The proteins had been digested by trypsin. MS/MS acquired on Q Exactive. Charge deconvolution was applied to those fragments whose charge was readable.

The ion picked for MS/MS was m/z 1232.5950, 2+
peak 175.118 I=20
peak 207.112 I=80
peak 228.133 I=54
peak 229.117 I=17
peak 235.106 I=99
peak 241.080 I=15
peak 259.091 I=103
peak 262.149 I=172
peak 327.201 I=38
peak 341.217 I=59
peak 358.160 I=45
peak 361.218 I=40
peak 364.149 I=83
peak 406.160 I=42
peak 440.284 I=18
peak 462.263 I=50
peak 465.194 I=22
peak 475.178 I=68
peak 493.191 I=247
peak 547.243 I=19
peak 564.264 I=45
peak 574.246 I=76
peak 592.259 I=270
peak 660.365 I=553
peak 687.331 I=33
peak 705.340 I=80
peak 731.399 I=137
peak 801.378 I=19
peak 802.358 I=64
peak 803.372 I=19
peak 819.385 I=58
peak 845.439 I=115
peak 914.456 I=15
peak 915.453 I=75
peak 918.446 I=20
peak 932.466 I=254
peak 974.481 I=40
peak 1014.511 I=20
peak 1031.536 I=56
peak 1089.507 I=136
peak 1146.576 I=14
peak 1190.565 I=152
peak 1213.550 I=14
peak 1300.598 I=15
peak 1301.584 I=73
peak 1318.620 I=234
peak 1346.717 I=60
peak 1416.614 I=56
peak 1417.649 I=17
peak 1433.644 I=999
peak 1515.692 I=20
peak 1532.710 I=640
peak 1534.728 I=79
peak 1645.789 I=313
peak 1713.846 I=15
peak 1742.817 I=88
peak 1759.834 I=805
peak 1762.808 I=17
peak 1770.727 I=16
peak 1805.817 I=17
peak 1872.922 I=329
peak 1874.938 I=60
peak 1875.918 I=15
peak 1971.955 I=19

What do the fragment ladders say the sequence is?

A neutral mass of 2463.175 Da follows from the precursor at m/z 1232.5950 with charge 2+.

Take water plus a proton (19.018) as the start and read the y series from the C-terminus:
y1 175.118: +156.100 = R
y2 262.149: +87.031 = S
y3 361.218: +99.069 = V
y4 462.263: +101.045 = T
y6 660.365: +198.102 = a gap consistent with P + T
y7 731.399: +71.034 = A
y8 845.439: +114.040 = N
y9 974.481: +129.042 = E
y10 1089.507: +115.026 = perhaps D
y11 1190.565: +101.058 = T
y12 1318.620: +128.055 = Q
y13 1433.644: +115.024 = D
y14 1532.710: +99.066 = V
y15 1645.789: +113.079 = L/I
y16 1759.834: +114.045 = N
y17 1872.922: +113.088 = L/I
Delta (MH+ - last y): 591.26 = a gap that this step does not resolve

Stepping through the b ions from the N-terminus, beginning from a proton (1.007):
b2 235.106: +234.099 = a gap consistent with A + Y, or F + S, or H + P
b3 364.149: +129.043 = E
b4 493.191: +129.042 = E
b5 592.259: +99.068 = V
b6 705.340: +113.081 = L/I
b7 819.385: +114.045 = N
b8 932.466: +113.081 = L/I
b9 1031.536: +99.070 = V

The steps fix [gap 234.099]EEVLNLVDQT[gap 115.026]ENA[gap 198.102]TVSR, where a mass stands for residues that they leave open. Read L as L or I.

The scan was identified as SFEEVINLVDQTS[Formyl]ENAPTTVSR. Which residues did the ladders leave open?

234.099 = SF (calculated 234.100)
115.026 = S[Formyl] (calculated 115.027)
198.102 = PT (calculated 198.100)
The peptide's calculated mass is 2463.177 Da.

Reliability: 90%
Fragment matches: 1433.644 is y_13, 1759.834 is y_16, 1532.710 is y_14, 660.365 is y_6, 1872.922 is y_17, 1645.789 is y_15, 592.259 is b_5, 932.466 is b_8, 493.191 is b_4, 1318.620 is y_12, 262.149 is y_2, 1190.565 is y_11, 731.399 is y_7, 1089.507 is y_10, 845.439 is y_8, 259.091 is int. EE, 235.106 is b_2, 1742.817 is y_16-NH3, 364.149 is b_3, 207.112 is a_2, 705.340 is b_6, 574.246 is b_5-H2O, 1301.584 is y_12-NH3, 475.178 is b_4-H2O, 802.358 is b_7-NH3, 341.217 is int. INL, 819.385 is b_7, 1416.614 is y_13-NH3, 1031.536 is b_9, 228.133 is int. IN, 462.263 is y_4, 564.264 is a_5, 358.160 is int. EEV, 406.160 is int. FEE, 974.481 is y_9, 361.218 is y_3, 327.201 is int. VIN, 687.331 is b_6-H2O, 465.194 is a_4, 175.118 is y_1, 1014.511 is b_9-NH3, 1515.692 is y_14-NH3, 801.378 is b_7-H2O, 440.284 is int. VINL, 229.117 is int. EV, 1300.598 is y_12-H2O, 914.456 is b_8-H2O, 241.080 is int. EE-H2O